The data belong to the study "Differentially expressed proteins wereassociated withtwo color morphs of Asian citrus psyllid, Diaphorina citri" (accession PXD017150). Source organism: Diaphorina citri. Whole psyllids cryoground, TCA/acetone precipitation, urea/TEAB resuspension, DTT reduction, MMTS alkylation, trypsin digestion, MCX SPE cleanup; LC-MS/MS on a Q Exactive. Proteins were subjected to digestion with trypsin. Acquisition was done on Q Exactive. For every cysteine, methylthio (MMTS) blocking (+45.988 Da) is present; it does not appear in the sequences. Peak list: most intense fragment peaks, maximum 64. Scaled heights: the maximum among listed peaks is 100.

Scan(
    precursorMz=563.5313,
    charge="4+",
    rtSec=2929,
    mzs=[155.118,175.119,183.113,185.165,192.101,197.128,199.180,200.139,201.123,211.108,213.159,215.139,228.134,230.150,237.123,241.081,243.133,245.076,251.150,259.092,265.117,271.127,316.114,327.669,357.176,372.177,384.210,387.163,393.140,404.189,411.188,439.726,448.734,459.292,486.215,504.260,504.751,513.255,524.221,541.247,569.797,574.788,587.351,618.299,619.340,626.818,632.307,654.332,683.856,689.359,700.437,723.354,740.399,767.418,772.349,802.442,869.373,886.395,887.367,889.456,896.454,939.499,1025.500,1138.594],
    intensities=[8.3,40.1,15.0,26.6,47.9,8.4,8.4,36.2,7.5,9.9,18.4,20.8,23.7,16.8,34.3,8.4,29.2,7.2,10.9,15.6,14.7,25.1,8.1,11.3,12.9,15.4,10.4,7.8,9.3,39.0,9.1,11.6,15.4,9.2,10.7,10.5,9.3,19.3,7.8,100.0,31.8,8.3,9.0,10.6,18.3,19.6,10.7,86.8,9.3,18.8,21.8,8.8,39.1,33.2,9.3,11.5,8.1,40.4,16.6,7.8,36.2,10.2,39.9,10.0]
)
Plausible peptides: {"YTTKYDNINLEEIIHNDR": "99%"}
PTMs: none
Monoisotopic mass: 2250.0917 Da
Precursor mass error: +2.0 ppm
Matched intensity: 68%
Protein's organism: Diaphorina citri
Marked peaks: 175.12 y1 | 200.14 int NI-CO | 215.14 int LE-CO | 228.13 int NI | 230.15 int TK | 237.12 a2 | 241.08 int EE-H2O | 243.13 int LE | 251.15 int IH | 259.09 int EE | 265.12 b2 | 271.13 y4 2+ | 327.67 y5 2+ | 357.18 int NLE | 372.18 int LEE | 384.21 y6 2+ | 387.16 y3-NH3 | 393.14 int YDN | 404.19 y3 | 439.73 y7-H2O 2+ | 448.73 y7 2+ | 513.26 y8 2+ | 524.22 y4-NH3 | 541.25 y4 | 569.80 y9 2+ | 618.30 y10-NH3 2+ | 626.82 y10 2+ | 654.33 y5 | 767.42 y6 | 772.35 b6 | 869.37 b7-NH3 | 886.40 b7 | 896.45 y7 | 1025.50 y8 | 1138.59 y9